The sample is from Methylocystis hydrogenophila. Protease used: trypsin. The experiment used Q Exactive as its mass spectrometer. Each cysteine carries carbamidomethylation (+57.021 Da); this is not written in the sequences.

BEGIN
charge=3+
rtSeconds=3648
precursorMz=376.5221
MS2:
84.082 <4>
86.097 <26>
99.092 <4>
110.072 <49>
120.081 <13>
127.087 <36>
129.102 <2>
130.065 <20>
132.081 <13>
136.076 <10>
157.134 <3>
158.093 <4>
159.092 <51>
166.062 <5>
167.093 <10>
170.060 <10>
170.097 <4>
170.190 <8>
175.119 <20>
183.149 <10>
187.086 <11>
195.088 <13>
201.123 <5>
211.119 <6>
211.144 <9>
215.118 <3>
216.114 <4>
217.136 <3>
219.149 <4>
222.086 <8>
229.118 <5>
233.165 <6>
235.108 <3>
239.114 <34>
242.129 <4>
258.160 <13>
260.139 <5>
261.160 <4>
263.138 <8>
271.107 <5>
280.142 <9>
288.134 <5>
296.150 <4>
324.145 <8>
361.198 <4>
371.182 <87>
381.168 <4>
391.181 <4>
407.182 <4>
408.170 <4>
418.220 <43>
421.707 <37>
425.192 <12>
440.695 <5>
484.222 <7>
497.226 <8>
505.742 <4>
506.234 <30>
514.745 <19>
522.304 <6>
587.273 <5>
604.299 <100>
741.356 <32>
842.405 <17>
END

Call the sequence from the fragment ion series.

The precursor sits at m/z 376.5221 with charge 3+, so the neutral mass is 1126.544 Da.

y series, read from the C-terminus, beginning at water plus a proton (19.018):
y1 175.119: +156.101 = R
y2 361.198: +186.079 = W
y3 418.220: +57.022 = G
y4 604.299: +186.079 = W
y5 741.356: +137.057 = H
y6 842.405: +101.049 = T
Final y -> MH+: 285.15 = tentatively E + R, or V + W, order unknown

Reading, N- to C-terminus: [285.15 Da]THWGWR (unresolved stretches are given as masses).

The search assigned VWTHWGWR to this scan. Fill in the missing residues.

Gap 285.15 -> VW (285.148)
Total: 1126.546 Da calculated, 1126.544 Da from the precursor.

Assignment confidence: high
Peak identities: 110.072 -> imm(H), 158.093 -> y1-17, 159.092 -> imm(W), 175.119 -> y1, 211.119 -> internal TH-28, 239.114 -> internal TH, 258.160 -> a2, 260.139 -> internal WT-28, 288.134 -> internal WT, 296.150 -> internal HW-28, 324.145 -> internal HW, 361.198 -> y2, 371.182 -> y5^2, 381.168 -> internal HWG, 407.182 -> internal WTH-18, 418.220 -> y3, 421.707 -> y6^2, 425.192 -> internal WTH, 505.742 -> y7-18^2, 506.234 -> y7-17^2, 514.745 -> y7^2, 587.273 -> y4-17, 604.299 -> y4, 741.356 -> y5, 842.405 -> y6